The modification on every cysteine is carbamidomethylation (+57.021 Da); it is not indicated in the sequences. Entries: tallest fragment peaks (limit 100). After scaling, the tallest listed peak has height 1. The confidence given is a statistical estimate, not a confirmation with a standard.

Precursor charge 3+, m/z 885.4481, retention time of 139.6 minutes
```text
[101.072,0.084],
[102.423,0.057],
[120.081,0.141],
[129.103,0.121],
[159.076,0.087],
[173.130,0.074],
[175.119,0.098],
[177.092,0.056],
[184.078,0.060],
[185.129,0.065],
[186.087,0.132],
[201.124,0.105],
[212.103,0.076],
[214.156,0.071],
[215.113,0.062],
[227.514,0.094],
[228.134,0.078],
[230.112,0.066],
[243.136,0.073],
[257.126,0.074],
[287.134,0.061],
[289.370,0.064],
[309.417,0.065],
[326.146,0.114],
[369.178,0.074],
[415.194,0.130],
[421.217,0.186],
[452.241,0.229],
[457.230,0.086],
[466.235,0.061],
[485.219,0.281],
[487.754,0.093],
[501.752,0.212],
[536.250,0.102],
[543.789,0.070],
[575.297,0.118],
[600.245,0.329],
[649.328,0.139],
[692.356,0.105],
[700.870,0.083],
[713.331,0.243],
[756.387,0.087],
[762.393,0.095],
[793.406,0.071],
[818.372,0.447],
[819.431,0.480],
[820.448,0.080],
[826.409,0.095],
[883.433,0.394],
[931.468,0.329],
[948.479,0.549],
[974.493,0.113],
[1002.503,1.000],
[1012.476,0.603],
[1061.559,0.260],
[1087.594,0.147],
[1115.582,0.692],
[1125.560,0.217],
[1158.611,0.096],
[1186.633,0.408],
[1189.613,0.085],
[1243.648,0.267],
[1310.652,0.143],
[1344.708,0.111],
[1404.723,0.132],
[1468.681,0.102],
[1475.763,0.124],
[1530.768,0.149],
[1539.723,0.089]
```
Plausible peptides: {"RLW[Trp->Kynurenin]DQDIAIAGTGQIEGLLDYM[Oxidation]R": "probable, 85%", "other": "unlikely, 15%"}
Elemental formula: C115H184N32O38S | Precursor error: +2.1 ppm | Share of listed intensity explained: 75% | Backbone bonds with an ion: 16 of 22 | Protein's organism: Saccharomyces cerevisiae | Stretches of unproven order: R1-D4, Q5-D6, G13-Q14, Y21-M22
Ions assigned: 101.072 imm Q, 159.076 internal GT, 175.119 y1, 185.129 internal IA, 186.087 internal GQ, 212.103 internal AGT-H2O, 230.112 internal AGT, 243.136 internal IE, 287.134 internal TGQ, 421.217 y3-CH4SO, 457.230 b7-H2O(2+), 466.235 b7(2+), 485.219 y3, 501.752 b8(2+), 536.250 y4-CH4SO, 575.297 b4, 600.245 y4, 649.328 y5-CH4SO, 692.356 b13-H2O(2+), 713.331 y5, 756.387 b14-H2O(2+), 818.372 b6, 819.431 y7-CH4SO, 826.409 y6, 883.433 y7, 931.468 b7, 948.479 y8-CH4SO, 1002.503 b8, 1012.476 y8, 1061.559 y9-CH4SO, 1087.594 a9, 1115.582 b9, 1125.560 y9, 1186.633 b10, 1243.648 b11, 1310.652 y11, 1344.708 b12, 1539.723 y14

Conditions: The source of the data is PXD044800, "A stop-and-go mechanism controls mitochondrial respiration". The sample was prepared from Saccharomyces cerevisiae. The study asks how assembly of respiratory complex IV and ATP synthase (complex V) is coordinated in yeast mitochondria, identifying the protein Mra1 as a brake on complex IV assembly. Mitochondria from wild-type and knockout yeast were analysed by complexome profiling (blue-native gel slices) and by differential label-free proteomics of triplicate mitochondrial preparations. Conditions of this sample: material: mitochondria. Digestion: trypsin. Run on Orbitrap Exploris 480.